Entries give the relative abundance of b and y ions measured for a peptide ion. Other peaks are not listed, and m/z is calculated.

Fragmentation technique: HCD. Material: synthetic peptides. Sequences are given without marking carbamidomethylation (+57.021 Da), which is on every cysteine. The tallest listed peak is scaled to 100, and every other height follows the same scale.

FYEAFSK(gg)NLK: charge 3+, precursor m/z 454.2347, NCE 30
Mz 147.113 Int 59 "y1" | Mz 260.197 Int 17 "y2" |
Mz 311.139 Int 70 "b2" | Mz 352.208 Int 14 "y5++" |
Mz 374.240 Int 49 "y3" | Mz 425.743 Int 23 "y6++" |
Mz 440.182 Int 25 "b3" | Mz 461.261 Int 10 "y7++" |
Mz 511.219 Int 22 "b4" | Mz 607.314 Int 5 "y9++" |
Mz 616.378 Int 37 "y4" | Mz 703.410 Int 100 "y5" |
Mz 850.478 Int 53 "y6" | Mz 921.515 Int 51 "y7" |
Mz 1050.558 Int 11 "y8"

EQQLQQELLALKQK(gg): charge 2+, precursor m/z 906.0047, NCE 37
Mz 258.108 Int 53 "b2" | Mz 261.156 Int 28 "y1" |
Mz 386.167 Int 50 "b3" | Mz 389.214 Int 35 "y2" |
Mz 499.251 Int 20 "b4" | Mz 517.309 Int 100 "y3" |
Mz 627.310 Int 6 "b5" | Mz 630.393 Int 48 "y4" |
Mz 701.430 Int 45 "y5" | Mz 755.368 Int 5 "b6" |
Mz 814.515 Int 23 "y6" | Mz 927.599 Int 12 "y7" |
Mz 1056.641 Int 13 "y8" | Mz 1184.700 Int 6 "y9"

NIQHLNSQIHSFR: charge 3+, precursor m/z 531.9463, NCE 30
Mz 175.119 Int 12 "y1" | Mz 228.134 Int 29 "b2" |
Mz 273.643 Int 33 "y4++" | Mz 322.187 Int 8 "y2" |
Mz 330.185 Int 12 "y5++" | Mz 356.193 Int 11 "b3" |
Mz 360.693 Int 2 "b6++" | Mz 404.209 Int 7 "b7++" |
Mz 409.219 Int 49 "y3" | Mz 437.730 Int 10 "y7++" |
Mz 468.238 Int 5 "b8++" | Mz 493.252 Int 11 "b4" |
Mz 494.752 Int 23 "y8++" | Mz 546.278 Int 100 "y4" |
Mz 551.294 Int 39 "y9++" | Mz 606.336 Int 7 "b5" |
Mz 619.823 Int 98 "y10++" | Mz 636.826 Int 2 "b11++" |
Mz 659.362 Int 34 "y5" | Mz 683.852 Int 29 "y11++" |
Mz 720.379 Int 8 "b6" | Mz 740.394 Int 2 "y12++" |
Mz 787.421 Int 9 "y6" | Mz 807.411 Int 6 "b7" |
Mz 874.453 Int 17 "y7" | Mz 935.469 Int 12 "b8" |
Mz 988.496 Int 33 "y8" | Mz 1048.553 Int 6 "b9" |
Mz 1101.580 Int 23 "y9"

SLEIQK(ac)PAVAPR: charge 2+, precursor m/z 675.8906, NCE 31
Mz 175.119 Int 2 "y1" | Mz 201.123 Int 26 "b2" |
Mz 272.172 Int 9 "y2" | Mz 305.687 Int 2 "y6++" |
Mz 330.166 Int 33 "b3" | Mz 343.209 Int 18 "y3" |
Mz 390.740 Int 3 "y7++" | Mz 442.277 Int 3 "y4" |
Mz 443.250 Int 6 "b4" | Mz 454.769 Int 4 "y8++" |
Mz 511.311 Int 3 "y9++" | Mz 513.314 Int 3 "y5" |
Mz 571.309 Int 2 "b5" | Mz 610.367 Int 100 "y6" |
Mz 741.414 Int 5 "b6" | Mz 780.473 Int 35 "y7" |
Mz 908.531 Int 45 "y8" | Mz 1021.615 Int 18 "y9" |
Mz 1150.658 Int 10 "y10"

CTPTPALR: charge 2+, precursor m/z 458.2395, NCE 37
Mz 175.119 Int 18 "y1" | Mz 228.650 Int 8 "y4++" |
Mz 262.086 Int 8 "b2" | Mz 288.203 Int 2 "y2" |
Mz 327.700 Int 1 "y6++" | Mz 359.240 Int 4 "y3" |
Mz 456.293 Int 56 "y4" | Mz 557.341 Int 10 "y5" |
Mz 654.393 Int 100 "y6" | Mz 755.441 Int 2 "y7"

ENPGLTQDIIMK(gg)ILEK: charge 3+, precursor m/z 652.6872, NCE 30
Mz 147.113 Int 11 "y1" | Mz 244.093 Int 27 "b2" |
Mz 276.155 Int 10 "y2" | Mz 372.734 Int 3 "y5++" |
Mz 389.239 Int 8 "y3" | Mz 438.255 Int 11 "y6++" |
Mz 494.797 Int 10 "y7++" | Mz 502.324 Int 13 "y4" |
Mz 511.251 Int 3 "b5" | Mz 612.299 Int 31 "b6" |
Mz 723.405 Int 8 "y11++" | Mz 744.461 Int 20 "y5" |
Mz 808.458 Int 5 "y13++" | Mz 855.384 Int 6 "b8" |
Mz 856.984 Int 100 "y14++" | Mz 875.502 Int 52 "y6" |
Mz 968.468 Int 8 "b9" | Mz 988.586 Int 35 "y7" |
Mz 1101.670 Int 8 "y8" | Mz 1216.697 Int 8 "y9" |
Mz 1445.803 Int 4 "y11"

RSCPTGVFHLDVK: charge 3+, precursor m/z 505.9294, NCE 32
Mz 147.113 Int 31 "y1" | Mz 202.589 Int 3 "b3++" |
Mz 244.140 Int 3 "b2" | Mz 246.181 Int 62 "y2" |
Mz 251.116 Int 1 "b4++" | Mz 301.639 Int 6 "b5++" |
Mz 306.179 Int 6 "y5++" | Mz 330.150 Int 2 "b6++" |
Mz 361.208 Int 7 "y3" | Mz 379.713 Int 7 "y6++" |
Mz 404.171 Int 31 "b3" | Mz 453.219 Int 1 "b8++" |
Mz 457.758 Int 2 "y8++" | Mz 474.292 Int 13 "y4" |
Mz 521.748 Int 24 "b9++" | Mz 578.290 Int 7 "b10++" |
Mz 602.271 Int 6 "b5" | Mz 611.351 Int 20 "y5" |
Mz 635.803 Int 100 "b11++" | Mz 659.293 Int 45 "b6" |
Mz 685.338 Int 3 "b12++" | Mz 758.361 Int 32 "b7" |
Mz 857.488 Int 3 "y7" | Mz 905.430 Int 38 "b8" |
Mz 914.509 Int 10 "y8" | Mz 1015.557 Int 1 "y9" |
Mz 1042.489 Int 2 "b9"

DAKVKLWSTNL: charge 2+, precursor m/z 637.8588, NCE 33
Mz 132.102 Int 37 "y1" | Mz 187.071 Int 30 "b2" |
Mz 246.145 Int 100 "y2" | Mz 315.166 Int 42 "b3" |
Mz 347.193 Int 25 "y3" | Mz 414.235 Int 100 "b4" |
Mz 421.250 Int 11 "b7++" | Mz 434.225 Int 15 "y4" |
Mz 464.766 Int 11 "b8++" | Mz 515.290 Int 36 "b9++" |
Mz 542.330 Int 18 "b5" | Mz 544.827 Int 25 "y9++" |
Mz 572.311 Int 26 "b10++" | Mz 580.345 Int 18 "y10++" |
Mz 620.304 Int 15 "y5" | Mz 655.414 Int 42 "b6" |
Mz 733.388 Int 4 "y6" | Mz 841.493 Int 30 "b7" |
Mz 861.483 Int 30 "y7" | Mz 928.525 Int 16 "b8" |
Mz 960.551 Int 30 "y8" | Mz 1029.573 Int 24 "b9" |
Mz 1088.646 Int 6 "y9" | Mz 1143.616 Int 6 "b10"

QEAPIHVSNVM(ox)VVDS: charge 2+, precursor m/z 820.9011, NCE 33
Mz 106.050 Int 4 "y1" | Mz 221.077 Int 36 "y2" |
Mz 258.108 Int 62 "b2" | Mz 320.145 Int 11 "y3" |
Mz 329.146 Int 51 "b3" | Mz 488.746 Int 38 "b9++" |
Mz 538.280 Int 93 "b10++" | Mz 539.282 Int 4 "b5" |
Mz 566.249 Int 4 "y5" | Mz 611.798 Int 100 "b11++" |
Mz 661.332 Int 11 "b12++" | Mz 665.317 Int 11 "y6" |
Mz 676.341 Int 18 "b6" | Mz 775.410 Int 27 "b7" |
Mz 862.442 Int 7 "b8" | Mz 976.485 Int 20 "b9" |
Mz 1075.553 Int 42 "b10" | Mz 1222.589 Int 29 "b11" |
Mz 1312.657 Int 4 "y12" | Mz 1321.657 Int 9 "b12" |
Mz 1383.694 Int 2 "y13"

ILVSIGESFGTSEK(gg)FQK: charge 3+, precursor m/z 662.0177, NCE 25
Mz 147.113 Int 5 "y1" | Mz 227.175 Int 51 "b2" |
Mz 275.171 Int 3 "y2" | Mz 326.244 Int 8 "b3" |
Mz 413.276 Int 4 "b4" | Mz 422.240 Int 5 "y3" |
Mz 440.730 Int 1 "y6++" | Mz 491.254 Int 1 "y7++" |
Mz 519.764 Int 2 "y8++" | Mz 526.360 Int 1 "b5" |
Mz 593.299 Int 2 "y9++" | Mz 636.815 Int 4 "y10++" |
Mz 664.378 Int 5 "y4" | Mz 701.336 Int 3 "y11++" |
Mz 729.847 Int 38 "y12++" | Mz 786.389 Int 22 "y13++" |
Mz 793.420 Int 5 "y5" | Mz 829.905 Int 52 "y14++" |
Mz 879.439 Int 100 "y15++" | Mz 880.452 Int 21 "y6" |
Mz 935.981 Int 14 "y16++" | Mz 981.500 Int 6 "y7" |
Mz 1038.521 Int 20 "y8" | Mz 1185.590 Int 8 "y9" |
Mz 1272.622 Int 10 "y10" | Mz 1401.664 Int 2 "y11" |
Mz 1458.686 Int 5 "y12"

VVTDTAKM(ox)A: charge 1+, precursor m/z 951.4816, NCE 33
Mz 199.144 Int 27 "b2" | Mz 237.090 Int 34 "y2" |
Mz 300.192 Int 12 "b3" | Mz 365.185 Int 100 "y3" |
Mz 415.219 Int 21 "b4" | Mz 436.222 Int 33 "y4" |
Mz 516.266 Int 44 "b5" | Mz 537.270 Int 28 "y5" |
Mz 587.304 Int 62 "b6" | Mz 652.297 Int 14 "y6" |
Mz 715.398 Int 27 "b7" | Mz 753.345 Int 25 "y7" |
Mz 852.413 Int 3 "y8" | Mz 862.434 Int 32 "b8"

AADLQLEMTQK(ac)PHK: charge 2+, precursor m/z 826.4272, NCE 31
Mz 143.081 Int 18 "b2" | Mz 147.113 Int 5 "y1" |
Mz 258.108 Int 100 "b3" | Mz 284.172 Int 22 "y2" |
Mz 371.193 Int 40 "b4" | Mz 381.224 Int 97 "y3" |
Mz 499.251 Int 21 "b5" | Mz 551.330 Int 17 "y4" |
Mz 612.335 Int 7 "b6" | Mz 679.389 Int 6 "y5" |
Mz 780.436 Int 40 "y6" | Mz 911.477 Int 58 "y7" |
Mz 1040.519 Int 75 "y8" | Mz 1153.603 Int 92 "y9" |
Mz 1281.662 Int 18 "y10"